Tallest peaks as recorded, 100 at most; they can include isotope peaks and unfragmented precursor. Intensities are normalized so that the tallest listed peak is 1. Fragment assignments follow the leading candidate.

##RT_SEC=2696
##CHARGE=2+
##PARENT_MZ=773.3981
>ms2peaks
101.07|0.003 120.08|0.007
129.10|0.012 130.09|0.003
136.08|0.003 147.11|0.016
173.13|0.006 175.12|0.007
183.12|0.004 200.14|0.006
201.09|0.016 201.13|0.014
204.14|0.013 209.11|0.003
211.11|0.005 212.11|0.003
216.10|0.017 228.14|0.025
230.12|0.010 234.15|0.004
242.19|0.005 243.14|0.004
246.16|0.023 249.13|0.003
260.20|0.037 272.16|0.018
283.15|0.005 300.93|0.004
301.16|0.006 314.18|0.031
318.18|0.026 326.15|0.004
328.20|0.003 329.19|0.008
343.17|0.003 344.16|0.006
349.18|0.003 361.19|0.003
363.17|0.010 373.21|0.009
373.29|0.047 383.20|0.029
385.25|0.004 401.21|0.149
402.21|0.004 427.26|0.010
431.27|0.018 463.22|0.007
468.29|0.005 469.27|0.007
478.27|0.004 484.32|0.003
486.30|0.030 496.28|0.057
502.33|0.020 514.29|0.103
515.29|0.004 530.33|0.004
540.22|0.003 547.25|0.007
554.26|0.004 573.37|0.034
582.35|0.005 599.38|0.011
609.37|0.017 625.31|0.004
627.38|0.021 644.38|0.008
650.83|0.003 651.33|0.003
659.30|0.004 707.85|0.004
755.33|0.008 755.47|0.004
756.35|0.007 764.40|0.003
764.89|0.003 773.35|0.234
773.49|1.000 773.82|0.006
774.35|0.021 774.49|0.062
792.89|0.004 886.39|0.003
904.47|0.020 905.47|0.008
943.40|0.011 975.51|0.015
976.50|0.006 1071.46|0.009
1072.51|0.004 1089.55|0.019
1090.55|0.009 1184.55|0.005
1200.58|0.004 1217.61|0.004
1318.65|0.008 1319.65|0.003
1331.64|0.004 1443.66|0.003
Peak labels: y1 +K at 147.11, y2 +G at 204.14, y3 +N at 318.18, y4 +I at 431.27, y5 +V at 530.33, y6 +N at 644.38, y8 +ME at 904.47, y9 +A at 975.51, y10 +N at 1089.55, y11 +Q at 1217.61, y12 +T at 1318.65, b2 +IN at 228.14, b3 +T at 329.19, y1-H2O at 129.10, y1-NH3 at 130.09, y3-NH3 at 301.16, y11-NH3 at 1200.58, y12-H2O^2 at 650.83, y13-H2O^2 at 707.85, b2-NH3 at 211.11, b5-NH3 at 554.26, b6-NH3 at 625.31, b7-NH3 at 756.35, a2 at 200.14, precursor-H2O^2 at 764.40, precursor-NH3^2 at 764.89, int. NTQ-H2O at 326.15, int. ENV at 343.17, int. NTQ at 344.16, imm Q at 101.07, y12-H2O^2+i at 651.33, y8+i at 905.47, y9+i at 976.50, y10+i at 1090.55, y12+i at 1319.65
Call: INTQNAMENVINGK
Assignment confidence: very high
Mass error: +12.9 ppm
Explained intensity: 12%
Bonds covered: 11 of 13

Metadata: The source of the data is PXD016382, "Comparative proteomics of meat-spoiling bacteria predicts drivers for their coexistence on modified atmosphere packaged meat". Sample details: material: bacterial cells; medium: meat simulation medium; time: exponential growth phase. Proteolysis was carried out with trypsin. Run on Q Exactive HF-X, fragmented with HCD.